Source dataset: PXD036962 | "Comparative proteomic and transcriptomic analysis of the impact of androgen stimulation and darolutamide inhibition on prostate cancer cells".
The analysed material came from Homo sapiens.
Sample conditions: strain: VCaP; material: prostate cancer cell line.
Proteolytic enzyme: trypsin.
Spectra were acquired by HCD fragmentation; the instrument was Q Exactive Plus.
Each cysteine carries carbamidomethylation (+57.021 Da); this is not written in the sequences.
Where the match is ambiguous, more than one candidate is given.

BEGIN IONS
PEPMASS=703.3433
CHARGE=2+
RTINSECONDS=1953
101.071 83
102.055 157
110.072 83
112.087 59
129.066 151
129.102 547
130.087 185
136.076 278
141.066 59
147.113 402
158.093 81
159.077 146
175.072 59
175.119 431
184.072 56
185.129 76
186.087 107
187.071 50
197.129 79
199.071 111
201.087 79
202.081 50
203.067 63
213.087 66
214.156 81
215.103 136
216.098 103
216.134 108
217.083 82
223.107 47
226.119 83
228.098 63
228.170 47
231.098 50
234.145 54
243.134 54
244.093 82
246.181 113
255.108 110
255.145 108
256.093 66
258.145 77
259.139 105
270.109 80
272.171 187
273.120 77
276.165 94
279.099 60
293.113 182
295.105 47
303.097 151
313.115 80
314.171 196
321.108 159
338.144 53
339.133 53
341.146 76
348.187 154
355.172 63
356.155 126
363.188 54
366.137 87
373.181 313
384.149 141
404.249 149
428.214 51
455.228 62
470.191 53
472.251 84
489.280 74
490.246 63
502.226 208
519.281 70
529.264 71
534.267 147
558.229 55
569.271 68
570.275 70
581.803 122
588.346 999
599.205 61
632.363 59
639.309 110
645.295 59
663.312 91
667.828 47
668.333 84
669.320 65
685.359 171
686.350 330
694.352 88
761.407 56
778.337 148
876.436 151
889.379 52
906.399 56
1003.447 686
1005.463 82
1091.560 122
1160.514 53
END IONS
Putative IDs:
1. AGN[Deamidated]ASKDEIDSAVK, high
Modifications: deamidation on N3
Precursor error: -0.9 ppm
Bond coverage: 11 of 13
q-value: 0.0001
From protein: Tryptophan--tRNA ligase, cytoplasmic (WARS1, P23381)
Measured neutral mass: 1404.672 Da
Stretches of unproven order: S5-K6, S11-A12
Fragment assignments:
147.11  y1
246.18  y2
404.25  y4
519.28  y5
632.36  y6
761.41  y7
876.44  y8
1091.56  y10
581.80  y11^2+
639.31  y12^2+
667.83  y13^2+
129.07  b2
244.09  b3
645.30  b7
1160.51  b12
129.10  y1-18
130.09  y1-17
228.17  y2-18
384.15  b5-18
101.07  a2
216.10  a3
694.35  precursor-18^2+
102.06  Imm-E